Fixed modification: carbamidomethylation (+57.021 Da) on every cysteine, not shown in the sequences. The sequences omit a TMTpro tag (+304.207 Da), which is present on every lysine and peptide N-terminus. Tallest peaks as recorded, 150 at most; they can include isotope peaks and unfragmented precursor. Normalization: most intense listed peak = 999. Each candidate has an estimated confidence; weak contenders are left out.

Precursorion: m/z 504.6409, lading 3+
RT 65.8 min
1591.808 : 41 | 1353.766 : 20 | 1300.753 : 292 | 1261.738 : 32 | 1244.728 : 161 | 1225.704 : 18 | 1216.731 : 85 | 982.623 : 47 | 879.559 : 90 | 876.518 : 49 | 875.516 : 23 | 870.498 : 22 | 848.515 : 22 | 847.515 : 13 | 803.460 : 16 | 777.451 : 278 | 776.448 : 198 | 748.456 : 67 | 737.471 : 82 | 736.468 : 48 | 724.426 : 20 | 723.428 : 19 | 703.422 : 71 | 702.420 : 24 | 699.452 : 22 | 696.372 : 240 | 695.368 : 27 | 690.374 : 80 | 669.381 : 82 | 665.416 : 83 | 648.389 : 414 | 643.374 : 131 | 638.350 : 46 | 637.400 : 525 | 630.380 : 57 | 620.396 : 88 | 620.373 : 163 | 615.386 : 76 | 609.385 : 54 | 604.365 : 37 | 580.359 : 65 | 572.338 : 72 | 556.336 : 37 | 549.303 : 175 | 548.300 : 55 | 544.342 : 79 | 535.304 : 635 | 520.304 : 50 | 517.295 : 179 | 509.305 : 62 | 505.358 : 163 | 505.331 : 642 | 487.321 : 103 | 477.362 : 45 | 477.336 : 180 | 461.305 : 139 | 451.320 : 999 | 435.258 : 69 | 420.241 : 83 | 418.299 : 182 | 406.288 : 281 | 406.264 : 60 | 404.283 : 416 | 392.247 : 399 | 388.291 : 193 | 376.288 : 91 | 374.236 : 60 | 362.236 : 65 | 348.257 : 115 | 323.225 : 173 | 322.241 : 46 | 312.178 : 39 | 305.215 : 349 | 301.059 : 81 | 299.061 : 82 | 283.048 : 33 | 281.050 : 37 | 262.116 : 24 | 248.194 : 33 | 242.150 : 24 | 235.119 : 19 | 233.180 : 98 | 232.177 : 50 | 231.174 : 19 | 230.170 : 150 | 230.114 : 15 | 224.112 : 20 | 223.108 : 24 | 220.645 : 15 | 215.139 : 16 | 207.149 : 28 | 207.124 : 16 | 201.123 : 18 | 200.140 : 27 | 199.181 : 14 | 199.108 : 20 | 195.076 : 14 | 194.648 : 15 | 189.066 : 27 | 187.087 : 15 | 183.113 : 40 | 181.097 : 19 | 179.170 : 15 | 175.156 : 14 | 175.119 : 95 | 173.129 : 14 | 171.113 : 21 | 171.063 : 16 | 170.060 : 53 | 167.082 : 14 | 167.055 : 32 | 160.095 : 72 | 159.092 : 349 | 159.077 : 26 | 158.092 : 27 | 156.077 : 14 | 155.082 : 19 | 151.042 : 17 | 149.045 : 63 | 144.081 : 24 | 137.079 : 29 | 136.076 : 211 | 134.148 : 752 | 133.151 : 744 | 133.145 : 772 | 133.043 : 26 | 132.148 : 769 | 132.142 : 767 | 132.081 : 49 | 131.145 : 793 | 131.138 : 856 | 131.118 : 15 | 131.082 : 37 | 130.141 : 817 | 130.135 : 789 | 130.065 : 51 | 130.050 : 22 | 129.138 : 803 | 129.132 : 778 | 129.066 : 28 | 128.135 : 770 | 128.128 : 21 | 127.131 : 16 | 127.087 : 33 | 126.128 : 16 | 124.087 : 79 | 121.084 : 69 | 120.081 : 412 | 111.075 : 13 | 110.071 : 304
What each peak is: 126.128 (tag reporter), 127.131 (tag reporter), 128.128 (tag reporter), 128.135 (tag reporter), 129.132 (tag reporter), 129.138 (tag reporter), 130.135 (tag reporter), 130.141 (tag reporter), 131.138 (tag reporter), 131.145 (tag reporter), 132.142 (tag reporter), 132.148 (tag reporter), 133.145 (tag reporter), 133.151 (tag reporter), 134.148 (tag reporter), 159.092 (imm W), 160.095 (imm W isotope), 305.215 (whole tag), 406.264 (a1), 451.320 (y1), 517.295 (b2-H2O), 535.304 (b2), 620.373 (y2-NH3), 620.396 (a3), 630.380 (b3-H2O), 637.400 (y2), 648.389 (b3), 736.468 (y3), 748.456 (a4), 776.448 (b4), 875.516 (b5)
Matches: {"ETLQVWK": "about even", "ETIQVWK": "about even"}
The sequence fits with Ile and with Leu.
Observed mass: 1510.901 Da

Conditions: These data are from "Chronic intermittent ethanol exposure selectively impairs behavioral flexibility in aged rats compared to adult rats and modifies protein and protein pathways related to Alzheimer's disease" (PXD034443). The sample was sourced from Rattus norvegicus. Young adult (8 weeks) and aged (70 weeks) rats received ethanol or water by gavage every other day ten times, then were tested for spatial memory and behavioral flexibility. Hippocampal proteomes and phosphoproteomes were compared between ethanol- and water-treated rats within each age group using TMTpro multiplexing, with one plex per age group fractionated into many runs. Sample conditions: material: hippocampus; time: aged (70 weeks old at start); tmt mix: ethanol gavage and water gavage rats; fraction: 9. Proteolysis: trypsin. Instrument for these spectra: Q Exactive HF.